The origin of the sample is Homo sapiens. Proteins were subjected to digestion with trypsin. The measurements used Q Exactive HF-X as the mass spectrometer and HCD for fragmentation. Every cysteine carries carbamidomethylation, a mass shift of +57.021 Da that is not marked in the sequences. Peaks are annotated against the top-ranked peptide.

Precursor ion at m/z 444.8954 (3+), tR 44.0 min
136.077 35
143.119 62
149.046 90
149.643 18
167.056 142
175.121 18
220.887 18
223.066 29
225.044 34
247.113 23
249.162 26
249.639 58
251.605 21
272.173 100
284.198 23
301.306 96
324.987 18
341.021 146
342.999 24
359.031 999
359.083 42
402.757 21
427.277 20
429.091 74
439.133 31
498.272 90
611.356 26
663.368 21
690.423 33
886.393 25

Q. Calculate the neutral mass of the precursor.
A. It comes to 1331.664 Da, via (m/z − 1.00728) × 3.

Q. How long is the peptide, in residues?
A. Residues: 11.

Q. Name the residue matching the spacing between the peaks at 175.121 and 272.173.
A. Gap 97.052: proline (P), residue mass 97.053.

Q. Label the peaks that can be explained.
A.
136.08 imm. Y
143.12 a2
175.12 y1
249.64 y4²⁺
272.17 y2
284.20 b3
498.27 y4
611.36 y5

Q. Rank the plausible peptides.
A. GLLYCDLPEPR (very high)

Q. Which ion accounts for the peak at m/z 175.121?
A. The signal at m/z 175.121 corresponds to y1, namely the last residue (R), charge 1+.

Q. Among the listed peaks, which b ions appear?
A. b3.